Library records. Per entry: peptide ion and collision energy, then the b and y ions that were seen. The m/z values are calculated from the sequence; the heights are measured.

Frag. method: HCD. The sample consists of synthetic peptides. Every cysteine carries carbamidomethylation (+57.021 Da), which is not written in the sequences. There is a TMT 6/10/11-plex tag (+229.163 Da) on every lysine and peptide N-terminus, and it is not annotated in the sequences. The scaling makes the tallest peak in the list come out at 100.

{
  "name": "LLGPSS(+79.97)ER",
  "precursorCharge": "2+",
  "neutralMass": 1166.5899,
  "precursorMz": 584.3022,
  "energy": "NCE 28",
  "peak_mz": [175.119,304.162,343.254,456.338,513.360,610.413,712.266,825.350],
  "rel": [90,100,71,47,52,6,6,5],
  "assignment": ["y1","y2","b1","b2","b3","b4","y6","y7"]
}

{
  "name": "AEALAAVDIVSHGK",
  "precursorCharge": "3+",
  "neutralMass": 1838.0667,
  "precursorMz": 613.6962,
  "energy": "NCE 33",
  "peak_mz": [285.682,301.207,329.198,376.276,430.250,433.297,435.274,492.787,501.287,542.322,570.356,577.840,613.359,614.371,657.388,685.408,703.896,705.419,732.406,756.445,855.514,869.541,970.541,984.568,1083.636,1182.693,1269.725],
  "rel": [66,3,62,13,5,93,27,7,8,11,41,2,28,100,66,28,2,1,2,47,8,3,40,5,9,4,2],
  "assignment": ["y3 2+","b1","y4 2+","y1","b2","y2","y6 2+","y7 2+","b3","y8 2+","y3","y9 2+","y10 2+","b4","y4","b5","b12 2+","y12 2+","b13 2+","b6","b7","y6","b8","y7","y8","b10","b11"]
}

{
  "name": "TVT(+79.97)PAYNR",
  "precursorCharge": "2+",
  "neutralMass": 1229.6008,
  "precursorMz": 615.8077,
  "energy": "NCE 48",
  "peak_mz": [175.119,289.162,331.218,430.286,452.225,523.262,620.315],
  "rel": [100,16,69,37,11,9,59],
  "assignment": ["y1","y2","b1","b2","y3","y4","y5"]
}

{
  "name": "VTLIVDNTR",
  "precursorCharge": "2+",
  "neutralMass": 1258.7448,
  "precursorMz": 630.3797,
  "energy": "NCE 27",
  "peak_mz": [175.119,276.167,329.239,390.210,430.286,505.237,543.370,656.454,717.389,755.523,830.473,870.550,931.521,984.593,1085.640],
  "rel": [21,4,39,100,14,4,16,29,11,19,11,85,51,10,11],
  "assignment": ["y1","y2","b1","y3","b2","y4","b3","b4","y6","b5","y7","b6","y8","b7","b8"]
}

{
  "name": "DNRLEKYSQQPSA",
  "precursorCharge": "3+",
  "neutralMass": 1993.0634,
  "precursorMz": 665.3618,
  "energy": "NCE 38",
  "peak_mz": [177.087,274.140,308.174,345.197,364.716,402.198,429.238,459.240,607.867,615.341,689.398,732.914,768.423,796.943,825.444,857.468,860.973,1535.838],
  "rel": [37,100,13,84,2,2,10,5,8,5,20,23,11,44,21,11,34,3],
  "assignment": ["y2","y3","b3 2+","b1","b4 2+","y4","b5 2+","b2","b6 2+","b3","b7 2+","b8 2+","y11 2+","b9 2+","y12 2+","b5","b10 2+","y11"]
}

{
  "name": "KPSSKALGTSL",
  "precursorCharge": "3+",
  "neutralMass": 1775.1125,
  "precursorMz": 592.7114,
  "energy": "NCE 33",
  "peak_mz": [132.102,219.134,294.218,386.260,587.428,595.353,608.405,643.924,700.466,728.976,779.500,1189.699],
  "rel": [6,24,100,6,18,18,12,12,12,12,12,24],
  "assignment": ["y1","y2","b1 2+","b3 2+","b1","y10 2+","b5 2+","b6 2+","b7 2+","b8 2+","b9 2+","y10"]
}

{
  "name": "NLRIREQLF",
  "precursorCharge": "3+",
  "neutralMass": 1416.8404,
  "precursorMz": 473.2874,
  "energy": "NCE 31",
  "peak_mz": [166.086,279.170,307.203,344.213,441.795,457.297,506.317,537.825,570.346,613.398,626.888,692.373,805.457],
  "rel": [80,14,26,11,11,14,100,9,26,14,9,9,20],
  "assignment": ["y1","y2","b3 2+","b1","b5 2+","b2","b6 2+","y8 2+","b7 2+","b3","b8 2+","y5","y6"]
}

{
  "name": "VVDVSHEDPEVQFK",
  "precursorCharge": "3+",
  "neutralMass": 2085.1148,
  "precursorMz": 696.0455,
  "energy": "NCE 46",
  "peak_mz": [329.239,376.276,428.307,433.750,498.272,523.344,543.334,555.785,642.402,651.403,729.434,750.471,879.514,976.567],
  "rel": [29,67,15,3,5,27,100,11,31,16,44,6,4,4],
  "assignment": ["b1","y1","b2","b6 2+","b7 2+","y2","b3","b8 2+","b4","y3","b5","y4","y5","y6"]
}

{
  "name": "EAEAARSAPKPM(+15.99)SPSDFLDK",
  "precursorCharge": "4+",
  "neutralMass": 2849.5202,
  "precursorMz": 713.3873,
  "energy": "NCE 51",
  "peak_mz": [359.213,376.276,429.238,430.250,472.754,490.621,491.303,508.272,556.799,559.292,604.387,630.330,701.367,735.427,751.455,857.468,866.482,944.500,953.514,1015.537,1050.567,1112.590,1137.599],
  "rel": [42,100,16,31,6,3,42,5,6,69,19,52,30,4,15,4,6,2,5,3,6,4,2],
  "assignment": ["b1","y1","b6 2+","b2","b7 2+","b10 3+","y2","b8 2+","b9 2+","b3","y3","b4","b5","b10 2+","y4","b6","y5","b7","y6","b8","y7","b9","y8"]
}

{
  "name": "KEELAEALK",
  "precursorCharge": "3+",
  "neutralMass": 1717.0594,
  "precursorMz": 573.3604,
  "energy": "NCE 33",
  "peak_mz": [245.184,294.218,358.739,376.276,423.260,479.802,489.360,515.321,560.397,579.842,615.361,671.903,689.440,760.477,845.513,873.561,1002.603,1229.714],
  "rel": [3,8,28,56,71,64,40,63,57,100,73,31,37,37,5,15,8,4],
  "assignment": ["y2 2+","b1 2+","b2 2+","y1","b3 2+","b4 2+","y2","b5 2+","y3","b6 2+","b7 2+","b8 2+","y4","y5","b3","y6","y7","b7"]
}

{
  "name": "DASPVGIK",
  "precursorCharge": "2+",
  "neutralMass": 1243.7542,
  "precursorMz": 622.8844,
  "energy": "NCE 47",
  "peak_mz": [345.197,376.276,416.234,489.360,503.266,546.381,600.319,645.450,699.387,742.502,756.409,829.534,869.493,900.572],
  "rel": [100,58,46,10,51,34,5,5,10,14,14,3,2,2],
  "assignment": ["b1","y1","b2","y2","b3","y3","b4","y4","b5","y5","b6","y6","b7","y7"]
}

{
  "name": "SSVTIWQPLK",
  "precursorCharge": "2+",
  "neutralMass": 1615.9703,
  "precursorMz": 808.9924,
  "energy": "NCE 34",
  "peak_mz": [317.202,376.276,404.234,489.360,503.303,586.413,604.350,714.471,717.434,900.550,903.514,1013.635,1031.572,1114.682,1213.751,1241.709,1300.783],
  "rel": [12,39,18,4,23,100,42,15,42,22,18,6,25,8,2,2,2],
  "assignment": ["b1","y1","b2","y2","b3","y3","b4","y4","b5","y5","b6","y6","b7","y7","y8","b9","y9"]
}

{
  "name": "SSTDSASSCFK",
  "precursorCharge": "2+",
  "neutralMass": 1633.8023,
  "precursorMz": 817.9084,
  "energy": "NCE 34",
  "peak_mz": [317.202,376.276,404.234,505.282,523.344,620.309,683.375,707.341,770.407,778.378,857.439,865.410,928.476,952.442,1015.508,1112.473,1130.535,1231.583,1259.541,1318.615],
  "rel": [23,32,17,8,16,100,17,17,22,20,25,14,15,10,64,9,10,15,9,13],
  "assignment": ["b1","y1","b2","b3","y2","b4","y3","b5","y4","b6","y5","b7","y6","b8","y7","b9","y8","y9","b10","y10"]
}

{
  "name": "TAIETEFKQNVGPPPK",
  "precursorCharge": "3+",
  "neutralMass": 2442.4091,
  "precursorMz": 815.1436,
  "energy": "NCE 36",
  "peak_mz": [285.694,331.218,334.221,376.276,402.255,473.328,515.339,570.381,644.382,667.434,689.903,711.945,724.456,745.429,753.932,785.479,810.953,823.524,850.001,860.488,874.472,888.998,900.525,937.567,965.046,1057.107,1065.625,1620.900],
  "rel": [5,20,10,35,30,40,20,65,25,75,25,10,100,10,30,15,95,20,5,45,20,70,10,25,15,10,15,10],
  "assignment": ["y3 2+","b1","y4 2+","y1","b2","y2","b3","y3","b4","y4","b8 2+","y9 2+","y5","b5","b9 2+","y10 2+","b10 2+","y6","y11 2+","b11 2+","b6","b12 2+","y12 2+","y7","y13 2+","y15 2+","y8","b10"]
}